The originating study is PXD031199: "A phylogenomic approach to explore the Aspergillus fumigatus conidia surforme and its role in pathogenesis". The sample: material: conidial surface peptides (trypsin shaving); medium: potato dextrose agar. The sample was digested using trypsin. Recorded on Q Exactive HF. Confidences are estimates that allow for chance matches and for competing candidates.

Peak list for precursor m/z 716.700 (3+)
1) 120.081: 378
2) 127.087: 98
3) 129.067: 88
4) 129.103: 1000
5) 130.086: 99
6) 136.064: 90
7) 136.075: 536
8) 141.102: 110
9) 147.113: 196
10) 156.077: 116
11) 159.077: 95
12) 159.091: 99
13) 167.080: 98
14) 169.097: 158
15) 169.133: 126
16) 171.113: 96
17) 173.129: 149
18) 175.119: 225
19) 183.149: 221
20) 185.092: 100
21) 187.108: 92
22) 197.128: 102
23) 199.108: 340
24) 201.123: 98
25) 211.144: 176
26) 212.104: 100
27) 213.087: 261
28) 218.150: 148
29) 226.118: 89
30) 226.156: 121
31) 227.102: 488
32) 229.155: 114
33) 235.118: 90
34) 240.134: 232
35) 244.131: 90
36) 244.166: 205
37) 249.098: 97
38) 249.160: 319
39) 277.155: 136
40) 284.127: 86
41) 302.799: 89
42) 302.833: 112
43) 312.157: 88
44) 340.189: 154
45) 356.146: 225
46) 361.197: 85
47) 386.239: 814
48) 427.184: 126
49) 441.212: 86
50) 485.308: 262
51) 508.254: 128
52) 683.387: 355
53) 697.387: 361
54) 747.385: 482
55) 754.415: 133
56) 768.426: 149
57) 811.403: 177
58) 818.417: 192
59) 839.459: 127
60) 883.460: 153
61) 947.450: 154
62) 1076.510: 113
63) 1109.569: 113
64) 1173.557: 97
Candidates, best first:
* LPEPGDKQVDTEAAPDVPAAK - 0.90
Mods: none | Formula: C93H150N24O34 | Matched intensity: 34% | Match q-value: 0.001 | From protein: Uncharacterized protein C3D6.13c (ALT_4000, A0AAN5YKV3) | Residues: 203-223 | Observed mass: 2147.078 Da | Residues the ladder does not order: L1-P2, P4-E12, P15-D16, P18-A19
Assignments: y1 147.11 | y2 218.15 | y4 386.24 | y5 485.31 | y7 697.39 | y8 768.43 | y9 839.46 | b2 211.14 | b3 340.19 | y1-H2O 129.10 | y1-NH3 130.09 | y2-NH3 201.12 | a2 183.15 | AAP internal 240.13 | PDV internal 312.16